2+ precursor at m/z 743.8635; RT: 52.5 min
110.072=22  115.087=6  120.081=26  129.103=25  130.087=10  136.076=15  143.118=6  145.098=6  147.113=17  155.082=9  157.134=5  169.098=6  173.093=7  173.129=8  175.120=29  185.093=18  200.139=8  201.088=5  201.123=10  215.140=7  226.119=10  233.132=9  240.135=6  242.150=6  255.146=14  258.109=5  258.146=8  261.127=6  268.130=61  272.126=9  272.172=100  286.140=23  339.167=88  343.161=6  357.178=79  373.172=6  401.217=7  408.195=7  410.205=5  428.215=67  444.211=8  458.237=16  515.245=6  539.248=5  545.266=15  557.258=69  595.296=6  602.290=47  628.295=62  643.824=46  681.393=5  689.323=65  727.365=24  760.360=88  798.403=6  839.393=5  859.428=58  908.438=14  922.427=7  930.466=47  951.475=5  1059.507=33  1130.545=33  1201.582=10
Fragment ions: int. AT-CO = 145.098, int. AT-H2O = 155.082, int. AT = 173.093, y1 = 175.120, b2 = 185.093, int. AE = 201.088, int. AVA = 242.150, y2-NH3 = 255.146, a3 = 258.146, b3-H2O = 268.130, int. AAE = 272.126, y2 = 272.172, b3 = 286.140, b4-H2O = 339.167, int. AAEA = 343.161, b4 = 357.178, int. TAAE = 373.172, y3 = 401.217, b5-H2O = 410.205, b5 = 428.215, y4 = 458.237, b6-H2O = 539.248, y5 = 545.266, b6 = 557.258, y6 = 602.290, b7 = 628.295, y7 = 689.323, b8 = 727.365, y8 = 760.360, b9 = 798.403, y9 = 859.428, y10 = 930.466, y11 = 1059.507, y12 = 1130.545, y13 = 1201.582
Best match: (ac)-AATAAEAVASGSGEPR
Estimated probability: 99%
Chemical formula: C60H99N19O25
Calculated monoisotopic mass: 1485.7060 Da
Matched intensity: 78%
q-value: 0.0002
Residues the ladder does not order: A1-A2

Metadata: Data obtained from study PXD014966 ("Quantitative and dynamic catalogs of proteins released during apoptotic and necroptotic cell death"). organism=Homo sapiens. The sample: time: 1 h; method: label-free. Digestion of the proteins employed trypsin. MS/MS fragmentation: HCD.